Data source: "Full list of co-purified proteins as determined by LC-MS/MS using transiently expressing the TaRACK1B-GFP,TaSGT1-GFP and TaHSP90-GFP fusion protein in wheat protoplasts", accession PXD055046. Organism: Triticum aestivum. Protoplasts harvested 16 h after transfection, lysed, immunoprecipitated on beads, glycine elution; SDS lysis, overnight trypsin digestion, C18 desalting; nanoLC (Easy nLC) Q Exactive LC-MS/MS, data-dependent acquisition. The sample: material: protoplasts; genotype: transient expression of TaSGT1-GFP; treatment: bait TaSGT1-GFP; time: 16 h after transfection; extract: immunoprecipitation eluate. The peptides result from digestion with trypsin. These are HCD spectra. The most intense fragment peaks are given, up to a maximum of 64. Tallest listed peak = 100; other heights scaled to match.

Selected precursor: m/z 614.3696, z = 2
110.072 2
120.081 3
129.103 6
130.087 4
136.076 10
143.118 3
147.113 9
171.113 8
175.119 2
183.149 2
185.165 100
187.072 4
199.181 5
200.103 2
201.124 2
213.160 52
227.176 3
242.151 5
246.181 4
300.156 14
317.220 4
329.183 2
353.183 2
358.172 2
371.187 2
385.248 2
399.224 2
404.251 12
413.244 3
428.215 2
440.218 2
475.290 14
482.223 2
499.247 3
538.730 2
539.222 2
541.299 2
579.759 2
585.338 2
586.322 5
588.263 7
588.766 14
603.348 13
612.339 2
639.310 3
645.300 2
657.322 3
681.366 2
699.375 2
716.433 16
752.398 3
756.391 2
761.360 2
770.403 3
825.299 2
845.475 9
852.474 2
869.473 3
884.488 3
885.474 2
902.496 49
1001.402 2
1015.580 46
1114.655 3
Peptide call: LVLGELQASAVK
Confidence in the match: 0.99
Close rivals: none in contention
Chemical formula: C55H98N14O17; Calculated monoisotopic mass: 1226.7234 Da; Precursor mass error: +1.0 ppm; Intensity explained: 79%; Bonds covered: 11 of 11; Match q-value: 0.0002; Measured neutral mass: 1226.725 Da; Order not shown by the fragments: none
Annotated peaks: y1-H2O = 129.103 | y1-NH3 = 130.087 | LG-CO internal = 143.118 | y1 = 147.113 | LG internal = 171.113 | a2 = 185.165 | GE internal = 187.072 | QA internal = 200.103 | b2 = 213.160 | LQ internal = 242.151 | y2 = 246.181 | LGE internal = 300.156 | y3 = 317.220 | ASAV internal = 329.183 | QASA internal = 358.172 | VLGE internal = 399.224 | y4 = 404.251 | GELQ internal = 428.215 | y5 = 475.290 | y6-H2O = 585.338 | y6-NH3 = 586.322 | y6 = 603.348 | y7 = 716.433 | y8 = 845.475 | y9-H2O = 884.488 | y9-NH3 = 885.474 | y9 = 902.496 | y10 = 1015.580 | y11 = 1114.655